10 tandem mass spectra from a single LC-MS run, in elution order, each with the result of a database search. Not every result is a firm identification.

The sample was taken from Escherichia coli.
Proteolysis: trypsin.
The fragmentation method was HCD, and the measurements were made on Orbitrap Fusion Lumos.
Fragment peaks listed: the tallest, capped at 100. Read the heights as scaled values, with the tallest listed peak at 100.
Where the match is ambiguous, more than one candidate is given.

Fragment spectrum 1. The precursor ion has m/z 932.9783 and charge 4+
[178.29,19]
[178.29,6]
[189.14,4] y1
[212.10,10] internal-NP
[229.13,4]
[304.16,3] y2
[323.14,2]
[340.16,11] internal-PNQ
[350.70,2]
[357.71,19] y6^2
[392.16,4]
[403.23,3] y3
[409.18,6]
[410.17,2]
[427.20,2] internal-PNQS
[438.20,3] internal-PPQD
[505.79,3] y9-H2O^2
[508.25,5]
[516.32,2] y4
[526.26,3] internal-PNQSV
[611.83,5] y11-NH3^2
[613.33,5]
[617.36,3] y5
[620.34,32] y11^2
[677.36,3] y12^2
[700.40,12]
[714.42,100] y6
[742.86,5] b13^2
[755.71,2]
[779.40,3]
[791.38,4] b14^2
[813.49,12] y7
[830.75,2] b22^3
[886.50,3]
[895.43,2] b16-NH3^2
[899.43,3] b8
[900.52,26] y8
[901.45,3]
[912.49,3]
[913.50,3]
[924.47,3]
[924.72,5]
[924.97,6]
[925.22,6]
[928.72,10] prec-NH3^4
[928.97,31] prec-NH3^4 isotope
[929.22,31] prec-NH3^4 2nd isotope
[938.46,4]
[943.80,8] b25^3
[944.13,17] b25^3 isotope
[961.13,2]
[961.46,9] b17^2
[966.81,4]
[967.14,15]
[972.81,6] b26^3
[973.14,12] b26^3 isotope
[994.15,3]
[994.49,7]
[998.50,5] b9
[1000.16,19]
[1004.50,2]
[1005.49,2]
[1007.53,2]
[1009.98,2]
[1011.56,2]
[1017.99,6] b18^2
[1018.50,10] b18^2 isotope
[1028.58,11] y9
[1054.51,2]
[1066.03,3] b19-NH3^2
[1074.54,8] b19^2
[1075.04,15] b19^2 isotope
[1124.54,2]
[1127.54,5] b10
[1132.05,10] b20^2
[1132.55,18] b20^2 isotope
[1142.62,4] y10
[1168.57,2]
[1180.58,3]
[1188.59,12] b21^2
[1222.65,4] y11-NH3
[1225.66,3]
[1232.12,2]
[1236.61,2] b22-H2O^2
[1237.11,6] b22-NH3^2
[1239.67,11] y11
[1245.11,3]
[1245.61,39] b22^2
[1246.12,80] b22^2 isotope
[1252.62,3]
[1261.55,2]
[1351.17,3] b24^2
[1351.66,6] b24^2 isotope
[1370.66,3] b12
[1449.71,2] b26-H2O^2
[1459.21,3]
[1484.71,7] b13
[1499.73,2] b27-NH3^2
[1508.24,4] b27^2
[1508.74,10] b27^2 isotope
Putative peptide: GVSFEIEHVEKDNPPQDLIDLNPNQSVPTLVDR(+14.02)
Match confidence: likely, 65%
Runners-up: GVSFEIEHVEKDNPPQDLIDLNPNQSVPTLVD(+14.02)R, long shot, 25%
Same sequence; the site is what is uncertain.
Taxon: Escherichia coli | Observed mass: 3727.884 Da

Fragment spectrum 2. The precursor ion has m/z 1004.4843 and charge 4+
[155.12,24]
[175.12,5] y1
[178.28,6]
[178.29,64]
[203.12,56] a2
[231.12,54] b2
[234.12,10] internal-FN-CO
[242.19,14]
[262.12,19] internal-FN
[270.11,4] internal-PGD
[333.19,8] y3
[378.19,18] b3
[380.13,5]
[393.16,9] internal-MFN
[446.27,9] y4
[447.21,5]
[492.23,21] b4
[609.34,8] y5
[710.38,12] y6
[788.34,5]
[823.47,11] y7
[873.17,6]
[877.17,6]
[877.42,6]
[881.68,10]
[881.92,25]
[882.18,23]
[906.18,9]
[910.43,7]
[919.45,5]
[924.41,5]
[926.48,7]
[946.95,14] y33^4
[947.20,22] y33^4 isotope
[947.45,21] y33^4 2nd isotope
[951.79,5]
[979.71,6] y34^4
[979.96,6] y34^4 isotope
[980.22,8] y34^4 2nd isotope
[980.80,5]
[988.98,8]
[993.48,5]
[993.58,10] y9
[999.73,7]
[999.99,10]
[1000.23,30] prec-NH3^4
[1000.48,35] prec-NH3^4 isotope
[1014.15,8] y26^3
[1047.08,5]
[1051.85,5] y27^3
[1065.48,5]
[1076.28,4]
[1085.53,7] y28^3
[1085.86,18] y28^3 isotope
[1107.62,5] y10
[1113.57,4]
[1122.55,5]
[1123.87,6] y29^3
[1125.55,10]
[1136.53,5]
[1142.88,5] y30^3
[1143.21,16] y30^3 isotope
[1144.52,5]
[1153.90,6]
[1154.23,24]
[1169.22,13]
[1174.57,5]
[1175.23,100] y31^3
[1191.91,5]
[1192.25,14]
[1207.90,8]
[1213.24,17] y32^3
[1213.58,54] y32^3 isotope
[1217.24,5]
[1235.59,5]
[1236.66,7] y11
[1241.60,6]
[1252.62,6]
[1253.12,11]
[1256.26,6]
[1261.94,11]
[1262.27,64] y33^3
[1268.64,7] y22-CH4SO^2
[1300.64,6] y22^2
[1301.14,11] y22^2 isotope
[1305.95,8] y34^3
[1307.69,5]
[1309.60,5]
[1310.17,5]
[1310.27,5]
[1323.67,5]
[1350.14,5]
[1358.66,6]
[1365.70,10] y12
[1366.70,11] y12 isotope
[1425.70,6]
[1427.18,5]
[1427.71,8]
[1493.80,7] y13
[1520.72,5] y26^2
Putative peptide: VMFNPGDTITSHDGW(+3.99)QM(+15.99)QVEEVKEENGLLTYIGTR
Match confidence: likely, 75%
Runners-up: none of these, long shot, 25%
Observed mass: 4013.908 Da

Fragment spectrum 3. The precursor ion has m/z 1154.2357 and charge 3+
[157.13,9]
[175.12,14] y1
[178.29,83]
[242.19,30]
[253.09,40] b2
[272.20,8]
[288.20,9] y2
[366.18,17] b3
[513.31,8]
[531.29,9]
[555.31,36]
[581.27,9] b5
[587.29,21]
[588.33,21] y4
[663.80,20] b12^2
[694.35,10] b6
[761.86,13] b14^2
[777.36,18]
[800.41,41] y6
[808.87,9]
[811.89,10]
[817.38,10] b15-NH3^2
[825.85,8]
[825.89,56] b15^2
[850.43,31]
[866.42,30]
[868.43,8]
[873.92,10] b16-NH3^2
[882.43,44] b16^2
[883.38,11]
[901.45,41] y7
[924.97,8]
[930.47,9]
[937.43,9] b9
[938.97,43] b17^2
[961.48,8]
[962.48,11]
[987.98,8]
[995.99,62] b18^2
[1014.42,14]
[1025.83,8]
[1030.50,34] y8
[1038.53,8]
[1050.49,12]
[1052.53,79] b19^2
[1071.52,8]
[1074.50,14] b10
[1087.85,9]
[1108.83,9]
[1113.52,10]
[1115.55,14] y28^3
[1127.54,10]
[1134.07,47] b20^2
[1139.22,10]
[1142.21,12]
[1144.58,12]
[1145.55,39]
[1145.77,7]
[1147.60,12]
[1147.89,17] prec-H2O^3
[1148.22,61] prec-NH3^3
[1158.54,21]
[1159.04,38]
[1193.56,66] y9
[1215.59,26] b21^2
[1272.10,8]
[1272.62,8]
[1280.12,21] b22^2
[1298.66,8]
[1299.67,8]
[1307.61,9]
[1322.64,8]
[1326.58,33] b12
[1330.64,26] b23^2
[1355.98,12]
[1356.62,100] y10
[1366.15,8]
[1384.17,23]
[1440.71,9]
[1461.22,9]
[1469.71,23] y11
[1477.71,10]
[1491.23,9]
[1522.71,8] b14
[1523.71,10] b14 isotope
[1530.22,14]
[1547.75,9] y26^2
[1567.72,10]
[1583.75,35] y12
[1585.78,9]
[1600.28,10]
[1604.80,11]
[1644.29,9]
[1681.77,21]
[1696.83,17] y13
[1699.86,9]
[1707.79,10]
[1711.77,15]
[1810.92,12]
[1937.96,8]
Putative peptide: DHLNTLGGEHHDPVQLLNIYYETPDNWLR with an M+1 precursor
Match confidence: near certain, 99%
Backbone bonds with an ion: 21 of 28 | Taxon: Escherichia coli | Observed mass: 3459.685 Da (M+1 peak)

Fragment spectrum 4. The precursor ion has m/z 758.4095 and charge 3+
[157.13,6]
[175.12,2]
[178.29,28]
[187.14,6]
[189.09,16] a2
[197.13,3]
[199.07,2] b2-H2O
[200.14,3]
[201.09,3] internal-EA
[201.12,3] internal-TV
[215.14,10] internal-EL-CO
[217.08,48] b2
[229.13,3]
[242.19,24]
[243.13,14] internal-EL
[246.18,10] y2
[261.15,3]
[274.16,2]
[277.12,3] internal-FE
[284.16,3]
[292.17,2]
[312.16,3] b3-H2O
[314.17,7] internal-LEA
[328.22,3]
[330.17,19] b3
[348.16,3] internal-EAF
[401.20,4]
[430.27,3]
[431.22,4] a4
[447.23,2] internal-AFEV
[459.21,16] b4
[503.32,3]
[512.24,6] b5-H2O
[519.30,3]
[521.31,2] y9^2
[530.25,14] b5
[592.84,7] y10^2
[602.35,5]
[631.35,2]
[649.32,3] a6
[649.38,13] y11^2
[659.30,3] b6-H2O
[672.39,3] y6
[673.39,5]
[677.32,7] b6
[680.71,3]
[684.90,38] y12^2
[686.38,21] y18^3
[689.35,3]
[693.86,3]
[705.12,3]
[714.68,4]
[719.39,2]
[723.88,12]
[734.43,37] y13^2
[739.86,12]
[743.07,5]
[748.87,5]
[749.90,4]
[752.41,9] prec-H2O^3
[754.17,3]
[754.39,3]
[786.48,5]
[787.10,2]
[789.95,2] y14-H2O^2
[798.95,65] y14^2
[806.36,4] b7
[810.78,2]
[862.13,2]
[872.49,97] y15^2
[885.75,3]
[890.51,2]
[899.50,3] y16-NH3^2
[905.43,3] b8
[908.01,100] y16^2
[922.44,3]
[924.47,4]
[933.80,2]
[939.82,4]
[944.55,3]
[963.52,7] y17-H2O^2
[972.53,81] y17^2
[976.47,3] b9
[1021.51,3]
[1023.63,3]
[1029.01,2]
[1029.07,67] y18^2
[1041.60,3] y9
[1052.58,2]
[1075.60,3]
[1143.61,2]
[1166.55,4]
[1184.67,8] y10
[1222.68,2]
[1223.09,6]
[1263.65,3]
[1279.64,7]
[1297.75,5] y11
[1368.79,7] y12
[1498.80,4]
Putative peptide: SELEAFEVALE(+14.02)NVRPTVEVK
Match confidence: very likely, 90%
Error: +5.1 ppm | Backbone bonds with an ion: 12 of 19 | Taxon: Escherichia coli | Observed mass: 2272.207 Da

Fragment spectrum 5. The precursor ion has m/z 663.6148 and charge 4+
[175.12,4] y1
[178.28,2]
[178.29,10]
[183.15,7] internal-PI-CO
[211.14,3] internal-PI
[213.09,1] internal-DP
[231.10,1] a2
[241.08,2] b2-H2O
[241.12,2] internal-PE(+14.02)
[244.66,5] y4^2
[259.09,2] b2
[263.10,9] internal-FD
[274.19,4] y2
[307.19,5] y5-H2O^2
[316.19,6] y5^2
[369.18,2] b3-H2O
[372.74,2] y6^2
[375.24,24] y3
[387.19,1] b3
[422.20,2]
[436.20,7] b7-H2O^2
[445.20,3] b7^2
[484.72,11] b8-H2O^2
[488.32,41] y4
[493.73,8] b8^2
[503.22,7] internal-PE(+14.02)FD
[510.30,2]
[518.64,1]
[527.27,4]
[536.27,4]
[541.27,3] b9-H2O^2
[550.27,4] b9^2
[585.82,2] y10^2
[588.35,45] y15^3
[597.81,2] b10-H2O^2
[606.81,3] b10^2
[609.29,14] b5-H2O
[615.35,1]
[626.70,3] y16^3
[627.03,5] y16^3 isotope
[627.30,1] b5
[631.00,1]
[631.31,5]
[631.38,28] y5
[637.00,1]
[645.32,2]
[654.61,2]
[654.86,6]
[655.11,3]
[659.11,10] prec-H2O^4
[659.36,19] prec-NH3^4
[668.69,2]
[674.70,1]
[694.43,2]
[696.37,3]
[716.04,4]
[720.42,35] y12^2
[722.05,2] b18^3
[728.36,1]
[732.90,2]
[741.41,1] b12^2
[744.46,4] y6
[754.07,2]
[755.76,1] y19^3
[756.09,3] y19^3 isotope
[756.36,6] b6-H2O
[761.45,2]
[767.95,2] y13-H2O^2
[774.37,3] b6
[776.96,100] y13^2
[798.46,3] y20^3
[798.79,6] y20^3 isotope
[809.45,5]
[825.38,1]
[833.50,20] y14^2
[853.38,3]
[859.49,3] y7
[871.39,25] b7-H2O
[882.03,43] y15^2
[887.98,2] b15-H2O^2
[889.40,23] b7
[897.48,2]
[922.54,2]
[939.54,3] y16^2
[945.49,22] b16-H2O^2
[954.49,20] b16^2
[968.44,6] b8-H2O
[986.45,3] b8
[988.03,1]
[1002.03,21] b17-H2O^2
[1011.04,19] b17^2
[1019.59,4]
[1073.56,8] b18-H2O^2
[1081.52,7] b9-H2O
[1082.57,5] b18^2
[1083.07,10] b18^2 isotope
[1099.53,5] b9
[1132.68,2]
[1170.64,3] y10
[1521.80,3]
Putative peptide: EEKPE(+14.02)FDPILLRPVDDLE(+14.02)LTVR
Match confidence: very likely, 90%
Error: +3.1 ppm | Backbone bonds with an ion: 16 of 21 | Taxon: Escherichia coli | Observed mass: 2650.430 Da

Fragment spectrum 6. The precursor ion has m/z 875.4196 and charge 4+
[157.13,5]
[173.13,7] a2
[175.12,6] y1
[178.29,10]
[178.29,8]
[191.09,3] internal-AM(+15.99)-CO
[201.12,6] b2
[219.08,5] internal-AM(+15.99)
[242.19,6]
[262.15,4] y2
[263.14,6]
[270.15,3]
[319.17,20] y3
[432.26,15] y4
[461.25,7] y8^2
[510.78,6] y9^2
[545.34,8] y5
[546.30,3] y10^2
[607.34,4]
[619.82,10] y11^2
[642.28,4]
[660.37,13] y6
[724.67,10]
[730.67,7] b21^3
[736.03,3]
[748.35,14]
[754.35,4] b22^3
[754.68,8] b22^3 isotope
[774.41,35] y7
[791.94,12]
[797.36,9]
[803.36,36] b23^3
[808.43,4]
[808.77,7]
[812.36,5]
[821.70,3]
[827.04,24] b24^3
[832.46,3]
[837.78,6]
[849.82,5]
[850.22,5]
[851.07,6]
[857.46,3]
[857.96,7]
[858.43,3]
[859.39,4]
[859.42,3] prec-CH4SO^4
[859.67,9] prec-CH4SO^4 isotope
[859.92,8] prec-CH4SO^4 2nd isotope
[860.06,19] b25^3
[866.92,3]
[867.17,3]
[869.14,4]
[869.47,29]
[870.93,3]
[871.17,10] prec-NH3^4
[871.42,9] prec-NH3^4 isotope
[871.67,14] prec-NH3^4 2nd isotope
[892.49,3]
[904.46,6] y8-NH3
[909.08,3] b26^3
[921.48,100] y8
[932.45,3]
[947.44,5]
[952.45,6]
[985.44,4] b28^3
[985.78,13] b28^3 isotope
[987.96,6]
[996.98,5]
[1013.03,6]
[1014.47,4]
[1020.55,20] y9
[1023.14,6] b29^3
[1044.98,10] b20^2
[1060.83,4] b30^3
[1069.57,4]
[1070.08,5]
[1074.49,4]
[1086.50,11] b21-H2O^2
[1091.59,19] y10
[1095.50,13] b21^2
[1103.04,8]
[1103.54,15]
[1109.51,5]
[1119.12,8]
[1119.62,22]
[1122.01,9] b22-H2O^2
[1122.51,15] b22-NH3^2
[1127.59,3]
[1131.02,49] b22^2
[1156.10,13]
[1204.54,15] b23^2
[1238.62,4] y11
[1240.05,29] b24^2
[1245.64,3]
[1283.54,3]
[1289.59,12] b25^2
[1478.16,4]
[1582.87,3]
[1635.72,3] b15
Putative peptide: SLEANNGHDGTW(+31.99)IAHPGLADTAM(+15.99)AVFNDILGSR
Match confidence: long shot, 30%
Runners-up: none of these, likely, 70%
Observed mass: 3497.649 Da

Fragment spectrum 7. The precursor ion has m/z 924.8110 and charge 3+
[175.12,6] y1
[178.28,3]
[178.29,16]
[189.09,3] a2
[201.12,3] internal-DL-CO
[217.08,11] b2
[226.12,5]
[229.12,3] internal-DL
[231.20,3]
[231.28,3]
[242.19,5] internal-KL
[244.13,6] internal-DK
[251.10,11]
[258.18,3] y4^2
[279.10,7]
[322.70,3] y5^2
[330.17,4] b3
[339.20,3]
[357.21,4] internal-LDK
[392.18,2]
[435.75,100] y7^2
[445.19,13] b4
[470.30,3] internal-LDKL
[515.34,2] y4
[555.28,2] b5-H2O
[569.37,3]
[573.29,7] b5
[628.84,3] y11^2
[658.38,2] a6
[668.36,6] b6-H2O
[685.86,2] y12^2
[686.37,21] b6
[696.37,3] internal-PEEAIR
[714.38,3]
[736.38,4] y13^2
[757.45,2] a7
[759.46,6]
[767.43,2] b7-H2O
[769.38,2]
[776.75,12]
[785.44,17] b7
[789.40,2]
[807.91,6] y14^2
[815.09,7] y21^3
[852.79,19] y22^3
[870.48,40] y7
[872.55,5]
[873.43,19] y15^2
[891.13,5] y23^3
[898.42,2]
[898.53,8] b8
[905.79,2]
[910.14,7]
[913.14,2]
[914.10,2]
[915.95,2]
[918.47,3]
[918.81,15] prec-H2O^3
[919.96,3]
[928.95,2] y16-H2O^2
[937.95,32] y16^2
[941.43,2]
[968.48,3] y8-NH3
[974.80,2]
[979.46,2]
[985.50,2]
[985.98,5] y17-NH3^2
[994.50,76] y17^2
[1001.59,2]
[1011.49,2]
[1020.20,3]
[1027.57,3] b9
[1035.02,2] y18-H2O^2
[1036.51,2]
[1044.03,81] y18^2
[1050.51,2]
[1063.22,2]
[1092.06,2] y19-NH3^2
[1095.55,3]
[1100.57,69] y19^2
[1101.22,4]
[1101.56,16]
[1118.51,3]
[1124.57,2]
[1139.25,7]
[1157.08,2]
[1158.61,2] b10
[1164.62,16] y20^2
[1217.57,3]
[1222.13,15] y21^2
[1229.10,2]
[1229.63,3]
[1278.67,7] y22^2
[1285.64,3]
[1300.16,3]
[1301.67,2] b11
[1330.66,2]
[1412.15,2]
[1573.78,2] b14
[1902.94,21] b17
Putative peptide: TDLDKLVIEME(+14.02)TNGTIDPEEAIRR
Match confidence: very likely, 90%
Error: +3.6 ppm | Backbone bonds with an ion: 18 of 23 | Taxon: Escherichia coli | Observed mass: 2771.411 Da

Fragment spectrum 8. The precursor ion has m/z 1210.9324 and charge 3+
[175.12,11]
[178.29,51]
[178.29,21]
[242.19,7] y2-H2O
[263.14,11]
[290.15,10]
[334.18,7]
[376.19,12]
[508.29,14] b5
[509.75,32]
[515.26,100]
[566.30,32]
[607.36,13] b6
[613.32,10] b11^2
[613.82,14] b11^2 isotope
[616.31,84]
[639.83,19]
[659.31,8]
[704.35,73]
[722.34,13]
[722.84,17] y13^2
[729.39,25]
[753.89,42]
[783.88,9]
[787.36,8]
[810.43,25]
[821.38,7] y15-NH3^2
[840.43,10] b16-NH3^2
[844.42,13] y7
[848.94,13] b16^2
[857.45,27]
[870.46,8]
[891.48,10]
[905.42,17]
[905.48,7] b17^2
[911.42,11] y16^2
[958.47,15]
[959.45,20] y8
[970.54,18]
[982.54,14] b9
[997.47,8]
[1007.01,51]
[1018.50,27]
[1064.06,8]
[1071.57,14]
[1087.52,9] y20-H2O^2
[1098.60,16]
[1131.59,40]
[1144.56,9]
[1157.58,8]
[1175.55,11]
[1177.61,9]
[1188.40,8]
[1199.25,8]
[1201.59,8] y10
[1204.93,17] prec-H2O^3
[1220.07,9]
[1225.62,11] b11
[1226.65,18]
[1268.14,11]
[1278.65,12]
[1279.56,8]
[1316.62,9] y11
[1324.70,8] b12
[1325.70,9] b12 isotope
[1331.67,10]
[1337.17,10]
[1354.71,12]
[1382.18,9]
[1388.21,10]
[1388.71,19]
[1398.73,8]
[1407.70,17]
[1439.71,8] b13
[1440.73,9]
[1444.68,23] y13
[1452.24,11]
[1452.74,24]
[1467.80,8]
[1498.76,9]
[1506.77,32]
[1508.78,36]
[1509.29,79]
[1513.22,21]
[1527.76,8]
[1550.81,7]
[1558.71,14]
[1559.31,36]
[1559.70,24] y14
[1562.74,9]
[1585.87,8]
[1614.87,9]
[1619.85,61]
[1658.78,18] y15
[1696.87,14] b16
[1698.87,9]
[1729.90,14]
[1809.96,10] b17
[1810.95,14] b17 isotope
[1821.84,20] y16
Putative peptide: SLGIHVFDLNEVDSLGIYVDGADEIN(+0.98)GHMQMIK
Match confidence: likely, 80%
Runners-up: none of these, long shot, 20%
Observed mass: 3629.775 Da

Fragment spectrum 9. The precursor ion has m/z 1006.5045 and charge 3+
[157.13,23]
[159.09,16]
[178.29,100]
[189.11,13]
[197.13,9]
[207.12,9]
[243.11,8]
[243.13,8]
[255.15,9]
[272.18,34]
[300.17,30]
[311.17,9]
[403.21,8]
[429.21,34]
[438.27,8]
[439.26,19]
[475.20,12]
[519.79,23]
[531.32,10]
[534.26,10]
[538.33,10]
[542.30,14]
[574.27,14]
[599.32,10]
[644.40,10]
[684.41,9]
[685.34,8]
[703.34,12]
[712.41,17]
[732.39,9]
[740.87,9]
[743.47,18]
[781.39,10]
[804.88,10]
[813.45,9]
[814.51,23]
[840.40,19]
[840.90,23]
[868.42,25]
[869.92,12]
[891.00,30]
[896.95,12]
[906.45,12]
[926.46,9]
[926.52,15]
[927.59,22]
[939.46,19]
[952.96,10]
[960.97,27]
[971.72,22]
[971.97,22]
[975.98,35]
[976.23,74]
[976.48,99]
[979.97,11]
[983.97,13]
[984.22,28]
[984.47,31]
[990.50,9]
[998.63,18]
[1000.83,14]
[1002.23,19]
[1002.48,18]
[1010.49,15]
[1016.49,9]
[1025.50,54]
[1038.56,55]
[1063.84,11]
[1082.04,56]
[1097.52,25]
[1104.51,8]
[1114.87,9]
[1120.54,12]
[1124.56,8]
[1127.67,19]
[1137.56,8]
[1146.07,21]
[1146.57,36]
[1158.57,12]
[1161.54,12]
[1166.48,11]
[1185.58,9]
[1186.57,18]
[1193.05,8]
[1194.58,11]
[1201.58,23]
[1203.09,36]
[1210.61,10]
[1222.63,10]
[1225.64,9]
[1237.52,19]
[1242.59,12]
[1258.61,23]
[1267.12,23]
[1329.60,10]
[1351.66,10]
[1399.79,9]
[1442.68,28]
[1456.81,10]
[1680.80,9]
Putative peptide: not identified
Observed mass: 3016.492 Da

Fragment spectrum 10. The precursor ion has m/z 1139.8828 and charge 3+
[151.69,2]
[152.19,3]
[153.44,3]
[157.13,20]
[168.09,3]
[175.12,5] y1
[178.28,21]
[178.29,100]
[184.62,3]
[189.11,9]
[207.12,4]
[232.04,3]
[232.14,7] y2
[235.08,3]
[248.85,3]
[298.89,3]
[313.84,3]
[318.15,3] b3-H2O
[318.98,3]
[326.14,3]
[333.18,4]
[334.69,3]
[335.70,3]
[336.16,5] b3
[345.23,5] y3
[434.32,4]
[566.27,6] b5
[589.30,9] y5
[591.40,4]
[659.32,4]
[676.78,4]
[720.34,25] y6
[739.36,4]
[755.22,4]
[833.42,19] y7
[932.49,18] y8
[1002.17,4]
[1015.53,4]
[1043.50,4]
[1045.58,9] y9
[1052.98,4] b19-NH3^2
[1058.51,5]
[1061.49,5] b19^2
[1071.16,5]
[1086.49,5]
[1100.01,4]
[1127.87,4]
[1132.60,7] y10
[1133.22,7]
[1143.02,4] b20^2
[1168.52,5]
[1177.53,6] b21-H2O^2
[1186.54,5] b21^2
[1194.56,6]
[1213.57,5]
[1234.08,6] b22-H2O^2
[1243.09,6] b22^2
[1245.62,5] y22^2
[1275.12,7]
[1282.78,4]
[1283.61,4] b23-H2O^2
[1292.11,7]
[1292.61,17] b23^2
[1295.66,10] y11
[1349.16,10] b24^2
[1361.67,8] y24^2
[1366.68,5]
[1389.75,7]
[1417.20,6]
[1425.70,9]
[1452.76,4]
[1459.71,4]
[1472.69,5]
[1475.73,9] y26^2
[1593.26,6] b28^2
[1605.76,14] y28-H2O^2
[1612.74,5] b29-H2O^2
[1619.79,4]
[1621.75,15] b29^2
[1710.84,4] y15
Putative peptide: STFMVEMTETAN(+0.98)ILHNATEYSLVLMDEIGR with an M+1 precursor
Match confidence: likely, 75%
Runners-up: STFMVEMTETANILHN(+0.98)ATEYSLVLMDEIGR with an M+1 precursor, long shot, 10%; none of these, long shot, 15%
Taxon: Escherichia coli | Observed mass: 3416.627 Da (M+1 peak)